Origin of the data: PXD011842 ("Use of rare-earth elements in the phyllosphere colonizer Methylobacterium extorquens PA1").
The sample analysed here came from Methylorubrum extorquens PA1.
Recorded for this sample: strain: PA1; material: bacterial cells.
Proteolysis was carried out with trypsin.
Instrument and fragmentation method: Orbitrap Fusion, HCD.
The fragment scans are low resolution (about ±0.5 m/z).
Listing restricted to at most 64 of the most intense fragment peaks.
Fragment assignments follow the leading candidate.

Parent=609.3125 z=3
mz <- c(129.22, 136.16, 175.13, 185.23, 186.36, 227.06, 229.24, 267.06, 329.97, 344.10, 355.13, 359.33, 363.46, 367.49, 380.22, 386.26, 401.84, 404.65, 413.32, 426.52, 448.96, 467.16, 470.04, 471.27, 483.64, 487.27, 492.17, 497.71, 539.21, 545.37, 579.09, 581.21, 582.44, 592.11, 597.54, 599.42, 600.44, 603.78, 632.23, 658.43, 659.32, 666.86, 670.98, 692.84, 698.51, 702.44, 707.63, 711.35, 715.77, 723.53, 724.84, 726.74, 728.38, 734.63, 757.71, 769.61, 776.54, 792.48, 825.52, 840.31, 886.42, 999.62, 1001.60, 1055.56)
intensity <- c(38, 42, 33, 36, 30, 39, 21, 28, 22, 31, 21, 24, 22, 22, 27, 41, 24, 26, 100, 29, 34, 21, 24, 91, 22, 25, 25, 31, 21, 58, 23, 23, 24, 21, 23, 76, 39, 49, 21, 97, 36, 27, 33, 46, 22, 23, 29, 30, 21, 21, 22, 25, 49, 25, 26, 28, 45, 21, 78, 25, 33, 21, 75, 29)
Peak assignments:
m/z 175.13: y1
m/z 471.27: y5
m/z 599.42: y6
m/z 728.38: y7
m/z 825.52: y8
m/z 413.32: y8++
m/z 1055.56: y10
m/z 545.37: b5
m/z 658.43: b6
m/z 329.97: b6++
m/z 386.26: b7++
m/z 886.42: b8
m/z 1001.60: b9
m/z 229.24: y2-NH3
m/z 359.33: b3-H2O
m/z 136.16: Imm-Y
m/z 600.44: y6 iso1
m/z 659.32: b6 iso1
Possible identities:
* GRYPAILDDPEQGPAAR (99%)
Molecular formula: C79H124N24O26
Calculated monoisotopic mass: 1824.9119 Da
Matched intensity: 43%
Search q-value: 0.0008
Residues the ladder does not order: G1-A5, G13-A16